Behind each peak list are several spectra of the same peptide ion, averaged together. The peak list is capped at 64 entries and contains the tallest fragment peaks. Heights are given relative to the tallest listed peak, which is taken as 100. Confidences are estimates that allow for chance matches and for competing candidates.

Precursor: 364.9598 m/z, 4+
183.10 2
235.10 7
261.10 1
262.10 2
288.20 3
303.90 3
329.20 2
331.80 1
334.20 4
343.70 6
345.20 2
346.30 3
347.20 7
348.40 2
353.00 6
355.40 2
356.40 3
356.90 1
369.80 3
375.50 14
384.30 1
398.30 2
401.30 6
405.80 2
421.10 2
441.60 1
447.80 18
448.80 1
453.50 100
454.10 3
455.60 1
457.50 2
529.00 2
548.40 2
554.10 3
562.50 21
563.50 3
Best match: VPHPLNHNFILR, probability 99%
Formula: C68H105N21O15
Theoretical neutral mass: 1455.8099 Da
Explained intensity: 71%
Taxon: Schizosaccharomyces pombe
Residues the ladder does not order: P2-H3, P4-L5, N6-H7, L11-R12
What each peak is:
183.10 2 none
235.10 7 none
261.10 1 none
262.10 2 none
288.20 3 y2
303.90 3 none
329.20 2 none
331.80 1 none
334.20 4 b3
343.70 6 none
345.20 2 none
346.30 3 none
347.20 7 none
348.40 2 none
353.00 6 none
355.40 2 none
356.40 3 none
356.90 1 none
369.80 3 none
375.50 14 y9^3
384.30 1 none
398.30 2 b7^2
401.30 6 y3
405.80 2 none
421.10 2 none
441.60 1 none
447.80 18 y11-17^3
448.80 1 none
453.50 100 y11^3
454.10 3 none
455.60 1 none
457.50 2 y7^2
529.00 2 none
548.40 2 y4
554.10 3 none
562.50 21 y9^2
563.50 3 none

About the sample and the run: The sample was prepared from Schizosaccharomyces pombe. Fragmentation mode: CID. Expect fragment mass errors of up to 0.5 m/z.